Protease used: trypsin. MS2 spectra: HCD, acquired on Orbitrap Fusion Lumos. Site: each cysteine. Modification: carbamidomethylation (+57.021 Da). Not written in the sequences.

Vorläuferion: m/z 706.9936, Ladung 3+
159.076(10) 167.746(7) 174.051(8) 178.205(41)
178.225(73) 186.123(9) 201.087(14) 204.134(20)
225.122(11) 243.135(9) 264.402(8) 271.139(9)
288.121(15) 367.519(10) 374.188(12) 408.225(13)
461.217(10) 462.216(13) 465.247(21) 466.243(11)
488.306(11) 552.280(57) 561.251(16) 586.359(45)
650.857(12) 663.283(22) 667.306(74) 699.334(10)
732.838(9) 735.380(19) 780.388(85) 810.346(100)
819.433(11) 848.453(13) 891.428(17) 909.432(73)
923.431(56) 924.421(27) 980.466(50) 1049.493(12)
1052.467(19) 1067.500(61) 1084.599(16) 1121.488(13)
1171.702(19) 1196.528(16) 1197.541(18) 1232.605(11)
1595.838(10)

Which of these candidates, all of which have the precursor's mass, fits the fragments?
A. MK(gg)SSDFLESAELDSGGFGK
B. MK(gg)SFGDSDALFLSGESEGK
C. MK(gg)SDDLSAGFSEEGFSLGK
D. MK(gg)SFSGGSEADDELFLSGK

A. Ion matches (b and y): 17 for A, 3 for B, 3 for C and 3 for D.

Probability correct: 99%
Peaks accounted for:
int SA	159.076
y2-H2O	186.123
int AE	201.087
y2	204.134
int LE-H2O	225.122
int LE	243.135
int ESA	288.121
b2	374.188
y4	408.225
b3	461.217
b7++	462.216
y5	465.247
y6	552.280
b9-H2O++	561.251
b5	663.283
y7	667.306
y8	780.388
b6	810.346
y9-H2O	891.428
y9	909.432
b7	923.431
y10	980.466
y11-H2O	1049.493
b8	1052.467
y11	1067.500
b9-H2O	1121.488
y12	1196.528
y12 isotope	1197.541